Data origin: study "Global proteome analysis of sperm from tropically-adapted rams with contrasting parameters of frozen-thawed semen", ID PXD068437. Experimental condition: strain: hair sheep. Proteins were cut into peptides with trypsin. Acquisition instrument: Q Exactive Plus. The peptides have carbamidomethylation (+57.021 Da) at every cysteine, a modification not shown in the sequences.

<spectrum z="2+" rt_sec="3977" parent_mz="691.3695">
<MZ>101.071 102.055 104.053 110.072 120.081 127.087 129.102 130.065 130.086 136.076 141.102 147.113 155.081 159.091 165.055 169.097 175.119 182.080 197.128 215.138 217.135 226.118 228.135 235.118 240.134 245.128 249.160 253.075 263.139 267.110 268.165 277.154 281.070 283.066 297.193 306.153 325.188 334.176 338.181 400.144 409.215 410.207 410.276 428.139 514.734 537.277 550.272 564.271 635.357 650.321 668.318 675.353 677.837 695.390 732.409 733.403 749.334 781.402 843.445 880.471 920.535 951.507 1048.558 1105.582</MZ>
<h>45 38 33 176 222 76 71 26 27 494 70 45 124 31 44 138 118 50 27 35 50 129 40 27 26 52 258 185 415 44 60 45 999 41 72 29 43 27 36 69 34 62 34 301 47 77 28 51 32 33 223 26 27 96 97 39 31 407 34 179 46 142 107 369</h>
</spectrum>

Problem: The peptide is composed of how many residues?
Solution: The peptide has 12 residues.

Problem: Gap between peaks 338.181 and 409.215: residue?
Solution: gap=71.034; residue=alanine (A); residue mass=71.037

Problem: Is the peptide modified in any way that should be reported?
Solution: No, there is none to report.

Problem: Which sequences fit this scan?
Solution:
1. YLGPAVLMQAYR [confident]

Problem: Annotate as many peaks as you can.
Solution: 136.076 = Imm-Y | 781.402 = y6 | 1105.582 = y10 | 249.160 = a2 | 668.318 = y5 | 880.471 = y7 | 951.507 = y8 | 226.118 = internal GPA | 175.119 = y1 | 1048.558 = y9 | 537.277 = y4 | 268.165 = internal LGP | 101.071 = Imm-Q | 277.154 = b2 | 325.188 = internal GPAV | 338.181 = y2 | 409.215 = y3 | 104.053 = Imm-M | 334.176 = b3

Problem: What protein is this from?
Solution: Succinate dehydrogenase complex iron sulfur subunit B (SDHB, A0AC11BNX3), residues 255 to 266; number of other genes with the same peptide: 1.

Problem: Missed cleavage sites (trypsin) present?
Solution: No, none.

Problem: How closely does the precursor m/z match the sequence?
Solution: That is an error of +1.5 ppm, since the calculated m/z is 691.3685.